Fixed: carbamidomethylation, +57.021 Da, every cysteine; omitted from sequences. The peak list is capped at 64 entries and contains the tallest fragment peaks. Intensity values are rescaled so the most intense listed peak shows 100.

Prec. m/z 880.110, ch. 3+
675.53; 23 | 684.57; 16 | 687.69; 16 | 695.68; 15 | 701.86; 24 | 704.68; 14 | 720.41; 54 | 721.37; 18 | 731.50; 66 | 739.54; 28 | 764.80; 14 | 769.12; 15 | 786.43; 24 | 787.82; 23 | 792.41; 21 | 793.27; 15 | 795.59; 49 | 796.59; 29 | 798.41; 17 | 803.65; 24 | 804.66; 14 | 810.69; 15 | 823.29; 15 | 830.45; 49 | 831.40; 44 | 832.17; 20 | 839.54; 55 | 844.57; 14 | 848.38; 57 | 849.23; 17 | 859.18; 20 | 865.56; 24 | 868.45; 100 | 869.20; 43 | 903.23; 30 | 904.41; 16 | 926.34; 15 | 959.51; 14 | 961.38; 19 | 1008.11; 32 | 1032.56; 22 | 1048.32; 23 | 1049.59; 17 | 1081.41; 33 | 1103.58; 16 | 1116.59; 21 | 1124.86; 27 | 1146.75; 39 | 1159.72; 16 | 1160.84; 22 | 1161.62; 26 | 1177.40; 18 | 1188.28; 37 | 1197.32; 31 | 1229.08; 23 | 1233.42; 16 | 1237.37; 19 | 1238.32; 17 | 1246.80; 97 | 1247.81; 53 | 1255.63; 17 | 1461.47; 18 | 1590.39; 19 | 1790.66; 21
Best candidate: FGGKELRDEEQTAESIKNQMTVK
Probability correct: 99%
Formula: C111H184N32O40S
Matched peaks:
868.45  y15++
1246.80  b22++
731.50  b13++
848.38  y7+
839.54  b15++
720.41  y6+
830.45  b15-H2O++ or y7-H2O+
1146.75  b20++
1188.28  b21-H2O++
1081.41  b19++
1008.11  b18-H2O++
1197.32  b21++
903.23  b8+
739.54  y13++
1161.62  b10+
675.53  y12++
1048.32  y9+
1032.56  b9+
1790.66  b16+
961.38  y8+
1177.40  y10+
721.37  y6+ iso1
849.23  y7+ iso1
904.41  b8+ iso1
926.34  y16++
695.68  b12++
764.80  b20+++

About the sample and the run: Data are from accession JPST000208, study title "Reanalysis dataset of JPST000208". Sample source (organism): Homo sapiens. The sample: material: cultured cells; health: colorectal cancer; mixed cell lines: SW480 (non-metastatic) and SW620 (metastatic). The proteins underwent trypsin digestion. Source instrument: LTQ Orbitrap Velos. Fragment m/z values are accurate only to about 0.5.